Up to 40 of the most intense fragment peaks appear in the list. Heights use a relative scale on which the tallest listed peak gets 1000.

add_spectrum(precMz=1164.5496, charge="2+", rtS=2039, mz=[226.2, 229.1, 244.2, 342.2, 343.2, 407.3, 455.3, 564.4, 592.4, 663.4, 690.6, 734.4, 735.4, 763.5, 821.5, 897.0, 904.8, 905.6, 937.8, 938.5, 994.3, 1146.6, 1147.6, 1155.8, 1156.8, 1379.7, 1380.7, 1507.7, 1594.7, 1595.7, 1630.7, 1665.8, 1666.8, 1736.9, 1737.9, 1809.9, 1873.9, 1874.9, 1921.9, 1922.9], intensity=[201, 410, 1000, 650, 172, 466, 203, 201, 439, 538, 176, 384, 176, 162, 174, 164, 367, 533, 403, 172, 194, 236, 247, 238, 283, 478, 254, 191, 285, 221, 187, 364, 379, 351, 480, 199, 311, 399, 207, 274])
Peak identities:
m/z 244.2: y2+
m/z 407.3: y3+
m/z 763.5: y6+
m/z 1507.7: y12+
m/z 1594.7: y13+
m/z 1665.8: y14+
m/z 1736.9: y15+
m/z 1873.9: y16+
m/z 937.8: y16++
m/z 994.3: y17++
m/z 229.1: b2+
m/z 342.2: b3+
m/z 455.3: b4+
m/z 592.4: b5+
m/z 663.4: b6+
m/z 734.4: b7+
m/z 821.5: b8+
m/z 1379.7: b13+
m/z 690.6: b13++
m/z 1921.9: b17+
m/z 226.2: y2-H2O+
m/z 564.4: a5+
m/z 1155.8: parent-H2O++
m/z 735.4: b7+ isotope
m/z 1380.7: b13+ isotope
m/z 1595.7: y13+ isotope
m/z 1666.8: y14+ isotope
m/z 1874.9: y16+ isotope
m/z 1922.9: b17+ isotope
Best hit: NNLLHAASGENEEWNELYPK
Estimated probability: 0.99
Modified residues: none
Monoisotopic mass: 2327.0818 Da
Explained intensity: 76%
Bond coverage: 11 of 19
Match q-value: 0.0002

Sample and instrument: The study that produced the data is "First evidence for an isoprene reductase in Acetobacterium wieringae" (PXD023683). Sample conditions: organism: enrichment culture (Acetobacterium wieringae and Comamonas sp.); material: cells; medium: H2/bicarbonate minimal medium; treatment: no isoprene; time: 10 days. The digesting enzyme was trypsin. Setup: Orbitrap Fusion Lumos, HCD. Fragment m/z values are accurate only to about 0.5.